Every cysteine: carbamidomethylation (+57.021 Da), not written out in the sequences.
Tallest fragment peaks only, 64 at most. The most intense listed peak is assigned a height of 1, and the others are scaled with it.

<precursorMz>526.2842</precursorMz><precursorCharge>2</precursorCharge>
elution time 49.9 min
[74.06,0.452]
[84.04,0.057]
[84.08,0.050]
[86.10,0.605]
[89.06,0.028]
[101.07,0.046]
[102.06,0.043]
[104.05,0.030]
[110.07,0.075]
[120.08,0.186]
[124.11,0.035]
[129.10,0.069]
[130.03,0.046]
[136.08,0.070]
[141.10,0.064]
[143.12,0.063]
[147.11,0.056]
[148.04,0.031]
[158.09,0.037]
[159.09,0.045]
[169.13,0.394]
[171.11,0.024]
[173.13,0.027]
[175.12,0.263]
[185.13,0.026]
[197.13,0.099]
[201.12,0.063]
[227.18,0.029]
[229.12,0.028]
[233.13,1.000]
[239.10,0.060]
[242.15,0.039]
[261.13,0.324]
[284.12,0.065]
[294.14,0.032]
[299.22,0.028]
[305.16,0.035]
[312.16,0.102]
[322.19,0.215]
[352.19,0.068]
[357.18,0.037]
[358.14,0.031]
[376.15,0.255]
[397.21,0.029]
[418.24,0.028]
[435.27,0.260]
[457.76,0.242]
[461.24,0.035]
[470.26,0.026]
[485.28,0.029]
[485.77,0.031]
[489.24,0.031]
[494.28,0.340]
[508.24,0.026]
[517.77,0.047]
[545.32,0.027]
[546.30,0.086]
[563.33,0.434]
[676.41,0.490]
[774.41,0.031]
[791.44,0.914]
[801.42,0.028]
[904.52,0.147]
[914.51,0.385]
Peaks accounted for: 175.12 [y1]; 322.19 [y2]; 435.27 [y3]; 563.33 [y4]; 676.41 [y5]; 791.44 [y6]; 904.52 [y7]; 261.13 [b2]; 376.15 [b3]; 489.24 [b4]; 158.09 [y1-NH3]; 305.16 [y2-NH3]; 418.24 [y3-NH3]; 545.32 [y4-H2O]; 546.30 [y4-NH3]; 774.41 [y6-NH3]; 197.13 [b2-CH4SO]; 312.16 [b3-CH4SO]; 358.14 [b3-H2O]; 233.13 [a2]; 461.24 [a4]; 494.28 [prec-CH4SO++]; 517.77 [prec-NH3++]; 201.12 [internal LD-CO]; 229.12 [internal LD]; 242.15 [internal IQ]; 357.18 [internal DIQ]; 470.26 [internal LDIQ]; 84.04 [immonium Q-NH3]; 86.10 [immonium L/I]; 101.07 [immonium Q]; 104.05 [immonium M]; 120.08 [immonium F]
Sequences that fit:
1. M(+15.99)LDIQLFR (99%)
Modifications: oxidation on M1
Formula: C47H78N12O13S
Precursor mass error: +0.6 ppm
Intensity explained: 71%
Backbone bonds with an ion: 7 of 7
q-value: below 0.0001
Protein: Serine--tRNA ligase (serS, Q0KDK9)
Location: 1-8
Taxon: Cupriavidus necator
Precursor neutral mass: 1050.554 Da

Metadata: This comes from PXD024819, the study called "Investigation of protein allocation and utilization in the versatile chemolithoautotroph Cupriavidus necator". Origin (species): Cupriavidus necator H16. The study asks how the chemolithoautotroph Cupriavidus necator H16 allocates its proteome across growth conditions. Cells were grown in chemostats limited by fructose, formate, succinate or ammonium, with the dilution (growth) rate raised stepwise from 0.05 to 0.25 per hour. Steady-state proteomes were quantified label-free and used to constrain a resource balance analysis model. Sample details: strain: H16 (DSM 428); genome: GCA_000009285.2; material: whole cells; setting: chemostat steady state; medium: minimal medium, ammonium limitation (fructose carbon source); dilution rate: 0.25 per hour. The protease used was trypsin. MS/MS on Q Exactive HF, fragmentation by HCD.